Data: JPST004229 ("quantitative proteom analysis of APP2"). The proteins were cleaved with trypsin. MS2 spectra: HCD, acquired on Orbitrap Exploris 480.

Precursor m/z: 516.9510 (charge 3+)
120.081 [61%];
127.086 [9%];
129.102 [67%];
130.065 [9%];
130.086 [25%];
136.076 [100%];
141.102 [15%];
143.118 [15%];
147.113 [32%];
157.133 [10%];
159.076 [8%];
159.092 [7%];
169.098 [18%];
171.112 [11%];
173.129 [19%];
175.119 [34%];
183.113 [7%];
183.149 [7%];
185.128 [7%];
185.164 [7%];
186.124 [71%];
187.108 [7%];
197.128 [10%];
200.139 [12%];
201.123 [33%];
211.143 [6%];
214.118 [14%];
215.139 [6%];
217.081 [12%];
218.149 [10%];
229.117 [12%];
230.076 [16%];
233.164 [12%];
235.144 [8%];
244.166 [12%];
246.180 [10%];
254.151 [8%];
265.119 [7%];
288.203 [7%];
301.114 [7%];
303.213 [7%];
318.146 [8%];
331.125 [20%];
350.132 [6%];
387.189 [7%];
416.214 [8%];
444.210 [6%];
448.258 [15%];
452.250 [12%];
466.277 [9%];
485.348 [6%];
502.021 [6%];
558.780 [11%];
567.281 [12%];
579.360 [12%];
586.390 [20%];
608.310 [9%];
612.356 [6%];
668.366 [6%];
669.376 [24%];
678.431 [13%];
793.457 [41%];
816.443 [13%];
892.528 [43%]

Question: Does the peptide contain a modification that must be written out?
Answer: None to report.

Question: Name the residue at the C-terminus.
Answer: Arginine, symbol R.

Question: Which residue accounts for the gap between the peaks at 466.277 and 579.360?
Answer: The gap comes to 113.083. The residue that fits is leucine or isoleucine (L/I), residue mass 113.084.

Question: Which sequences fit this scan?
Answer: NVTDNIVDVIYKR
Assignment confidence: 0.99
Alternative assignments: none found

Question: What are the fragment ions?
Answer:
136.076  imm(Y)
186.124  a2
892.528  y7
793.457  y6
175.119  y1
331.125  internal TDN
214.118  b2
678.431  y5
579.360  y4
466.277  y3
303.213  y2
668.366  y11^2
444.210  internal TDNI

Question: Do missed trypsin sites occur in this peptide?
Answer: 1 altogether: after K12.